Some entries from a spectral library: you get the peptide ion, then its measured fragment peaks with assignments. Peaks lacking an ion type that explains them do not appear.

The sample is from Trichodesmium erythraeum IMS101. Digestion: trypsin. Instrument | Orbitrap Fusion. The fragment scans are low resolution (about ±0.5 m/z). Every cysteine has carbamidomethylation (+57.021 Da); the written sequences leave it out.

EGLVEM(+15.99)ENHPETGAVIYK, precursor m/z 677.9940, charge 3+
{129.16, 35} y1-H2O
{136.10, 49} Imm-Y
{147.15, 47} y1
{169.06, 15} b2-H2O
{187.08, 45} b2
{272.14, 35} a3
{282.10, 24} b3-H2O
{300.15, 26} b3
{310.13, 66} y2
{399.22, 17} b4
{423.26, 38} y3
{558.29, 26} y10²⁺
{575.28, 58} y5-H2O
{650.29, 17} y6
{751.43, 21} y7
{776.36, 22} a7
{817.86, 28} y14²⁺
{977.39, 100} y9
{978.44, 77} y9 M+1
Est. probability: 99%

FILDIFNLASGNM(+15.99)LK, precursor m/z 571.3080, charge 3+
{233.15, 92} a2
{261.13, 43} b2
{333.14, 9} y6²⁺
{461.27, 11} a4
{471.28, 8} b4-H2O
{489.21, 65} b4
{521.23, 10} y4
{578.30, 40} y5
{579.30, 8} y5 M+1
{648.24, 11} y6-NH3
{665.32, 100} y6
{666.27, 41} y6 M+1
{736.33, 56} y7
{737.31, 35} y7 M+1
{749.39, 10} b6
{849.44, 10} y8
{863.40, 14} b7
Est. probability: 99%

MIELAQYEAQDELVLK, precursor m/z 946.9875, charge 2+
{147.04, 12} y1
{217.20, 100} a2
{243.09, 39} y2-NH3
{245.07, 43} b2
{260.11, 16} y2
{356.15, 24} b3-H2O
{359.18, 17} y3
{374.13, 79} b3
{458.24, 21} y8²⁺
{469.15, 13} b4-H2O
{472.34, 19} y4
{487.17, 29} b4
{558.21, 15} b5
{584.37, 14} y5-NH3
{601.36, 23} y5
{669.24, 14} b6-NH3
{716.39, 14} y6
{915.48, 22} y8
{916.56, 16} y8 M+1
{1026.51, 15} y9-H2O
{1044.47, 30} y9
{1045.54, 13} y9 M+1
{1207.58, 24} y10
{1318.57, 12} y11-NH3
{1335.66, 14} y11
{1336.56, 13} y11 M+1
{1406.60, 12} y12
Est. probability: 99%